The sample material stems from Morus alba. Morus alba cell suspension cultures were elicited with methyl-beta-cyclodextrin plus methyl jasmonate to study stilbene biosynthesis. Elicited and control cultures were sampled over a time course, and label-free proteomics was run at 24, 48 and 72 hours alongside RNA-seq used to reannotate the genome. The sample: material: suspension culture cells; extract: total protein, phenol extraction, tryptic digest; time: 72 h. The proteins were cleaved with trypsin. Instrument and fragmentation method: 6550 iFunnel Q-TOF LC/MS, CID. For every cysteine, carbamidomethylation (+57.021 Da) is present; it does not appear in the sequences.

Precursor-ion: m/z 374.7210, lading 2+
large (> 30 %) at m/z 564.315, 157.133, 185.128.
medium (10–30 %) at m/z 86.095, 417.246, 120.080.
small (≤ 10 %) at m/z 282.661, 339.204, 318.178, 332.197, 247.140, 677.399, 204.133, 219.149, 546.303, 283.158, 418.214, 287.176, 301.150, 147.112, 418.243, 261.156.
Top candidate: ALVFGNK, 0.60 or ALFVGNK, 0.35
The order of two neighbouring residues is in doubt.
Precursor neutral mass: 747.427 Da
Labelled peaks (best match): y1 +K = 147.11, y2 +N = 261.16, y3 +G = 318.18, y5 +VF = 564.32, y5²⁺ = 282.66, y6 +L = 677.40, y6²⁺ = 339.20, b2 +AL = 185.13, y3-NH3 = 301.15, a2 = 157.13, L/I immonium = 86.10, F immonium = 120.08